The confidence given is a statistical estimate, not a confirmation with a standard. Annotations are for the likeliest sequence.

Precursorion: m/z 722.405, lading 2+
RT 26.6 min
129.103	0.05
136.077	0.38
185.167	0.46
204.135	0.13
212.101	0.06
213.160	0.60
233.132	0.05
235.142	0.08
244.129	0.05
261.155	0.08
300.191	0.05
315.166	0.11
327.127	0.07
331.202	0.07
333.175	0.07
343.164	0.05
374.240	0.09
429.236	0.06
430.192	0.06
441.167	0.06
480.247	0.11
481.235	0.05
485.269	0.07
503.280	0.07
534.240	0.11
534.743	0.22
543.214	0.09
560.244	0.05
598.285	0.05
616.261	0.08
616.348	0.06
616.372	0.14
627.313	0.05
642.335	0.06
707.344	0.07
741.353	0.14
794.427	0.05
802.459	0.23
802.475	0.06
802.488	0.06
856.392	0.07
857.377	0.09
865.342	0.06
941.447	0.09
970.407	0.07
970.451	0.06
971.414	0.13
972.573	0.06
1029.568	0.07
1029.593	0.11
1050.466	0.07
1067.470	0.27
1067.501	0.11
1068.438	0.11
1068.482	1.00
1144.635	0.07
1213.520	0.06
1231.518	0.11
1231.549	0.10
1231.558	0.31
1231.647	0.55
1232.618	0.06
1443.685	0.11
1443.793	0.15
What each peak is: 261.155 y2 +NK | 374.240 y3 +I | 503.280 y4 +E | 616.372 y5 +L | 802.459 y7 +SV | 972.573 y9 +GI | 1029.593 y10 +G | 1144.635 y11 +D | 1231.647 y12 +S | 213.160 b2 +VL | 300.191 b3 +S | 642.335 b7 | 129.103 y1-H2O | 244.129 y2-NH3 | 485.269 y4-H2O | 185.167 a2 | 315.166 int(GGIS) | 343.164 int(DGGI) | 429.236 int(SVLE)
Putative peptide: VLSDGGISVLEINK (confidence 0.99)
Modified residues: none; Explained intensity: 35%; Measured neutral mass: 1442.795 Da

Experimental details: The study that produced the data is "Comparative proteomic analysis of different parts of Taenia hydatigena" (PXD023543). The sample was taken from Taenia hydatigena. Digest: trypsin. Data acquired on TripleTOF 5600.